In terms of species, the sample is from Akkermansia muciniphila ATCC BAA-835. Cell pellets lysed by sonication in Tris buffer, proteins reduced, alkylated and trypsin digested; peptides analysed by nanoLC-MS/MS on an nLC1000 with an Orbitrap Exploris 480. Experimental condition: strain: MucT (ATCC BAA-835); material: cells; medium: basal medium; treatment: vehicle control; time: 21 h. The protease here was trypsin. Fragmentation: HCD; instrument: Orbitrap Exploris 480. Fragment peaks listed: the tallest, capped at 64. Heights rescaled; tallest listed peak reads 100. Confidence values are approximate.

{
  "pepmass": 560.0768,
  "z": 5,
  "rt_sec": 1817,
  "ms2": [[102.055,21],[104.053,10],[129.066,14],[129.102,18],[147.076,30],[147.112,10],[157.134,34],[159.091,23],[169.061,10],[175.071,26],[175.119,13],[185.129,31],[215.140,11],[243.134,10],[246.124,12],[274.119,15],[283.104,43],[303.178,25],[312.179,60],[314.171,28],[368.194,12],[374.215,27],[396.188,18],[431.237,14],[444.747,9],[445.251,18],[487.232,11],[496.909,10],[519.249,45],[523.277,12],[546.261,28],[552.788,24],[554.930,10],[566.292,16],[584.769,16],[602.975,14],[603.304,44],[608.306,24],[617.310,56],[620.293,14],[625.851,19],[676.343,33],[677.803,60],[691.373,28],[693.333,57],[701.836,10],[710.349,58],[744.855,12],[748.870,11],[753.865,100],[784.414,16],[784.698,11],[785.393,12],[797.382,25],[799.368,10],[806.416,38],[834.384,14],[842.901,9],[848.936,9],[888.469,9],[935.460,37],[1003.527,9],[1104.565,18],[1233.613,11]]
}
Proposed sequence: RFRYANNDMADLEAKLQEADAAGAR
Reliability: strong
Chemical formula: C117H186N38O40S | Theoretical neutral mass: 2795.3409 Da | Share of listed intensity explained: 20% | Bonds covered: 9 of 24 | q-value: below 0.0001 | Protein match: 2-amino-3-ketobutyrate coenzyme A ligase (kbl, B2ULD3) | Protein positions: 151-175 | Organism: Akkermansia muciniphila | Neutral mass: 2795.348 Da | Order not shown by the fragments: R1-D8, L12-A14, K15-D20, G23-A24
Peaks accounted for: 102.055 immonium E | 104.053 immonium M | 175.119 y1+ | 303.178 y3+ | 314.171 int(LEA) | 374.215 y4+ | 445.251 y5+ | 519.249 b8++ | 584.769 b9++ | 620.293 b10++ | 677.803 b11++ | 834.384 b14++